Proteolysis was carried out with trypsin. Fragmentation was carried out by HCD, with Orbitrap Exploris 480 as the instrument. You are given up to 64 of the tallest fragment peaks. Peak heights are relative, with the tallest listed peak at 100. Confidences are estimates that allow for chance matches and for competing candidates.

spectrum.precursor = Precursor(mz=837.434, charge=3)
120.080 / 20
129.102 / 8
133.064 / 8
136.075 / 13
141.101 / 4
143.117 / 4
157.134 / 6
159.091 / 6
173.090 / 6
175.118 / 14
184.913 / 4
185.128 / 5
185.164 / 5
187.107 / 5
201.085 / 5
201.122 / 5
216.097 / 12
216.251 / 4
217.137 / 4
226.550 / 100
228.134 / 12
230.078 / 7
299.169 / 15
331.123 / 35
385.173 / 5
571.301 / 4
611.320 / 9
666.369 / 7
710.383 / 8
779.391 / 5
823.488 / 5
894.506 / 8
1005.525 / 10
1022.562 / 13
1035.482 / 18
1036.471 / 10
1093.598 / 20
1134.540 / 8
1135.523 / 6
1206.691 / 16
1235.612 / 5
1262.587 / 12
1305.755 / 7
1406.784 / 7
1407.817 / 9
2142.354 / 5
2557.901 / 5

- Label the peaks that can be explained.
  175.118 [y1], 611.320 [y5], 710.383 [y6], 823.488 [y7], 894.506 [y8], 1022.562 [y9], 1093.598 [y10], 1206.691 [y11], 1305.755 [y12], 1406.784 [y13], 1005.525 [y20++], 216.097 [b2], 331.123 [b3], 228.134 [int VAG]

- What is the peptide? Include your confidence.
  TNDVAGDGTTTATVLAQALVHEGLR, probability 99%

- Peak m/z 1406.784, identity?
  Assignment for m/z 1406.784: y13, i.e. the last 13 residues (TVLAQALVHEGLR), charge 1+.

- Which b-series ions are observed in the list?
  b2 and b3.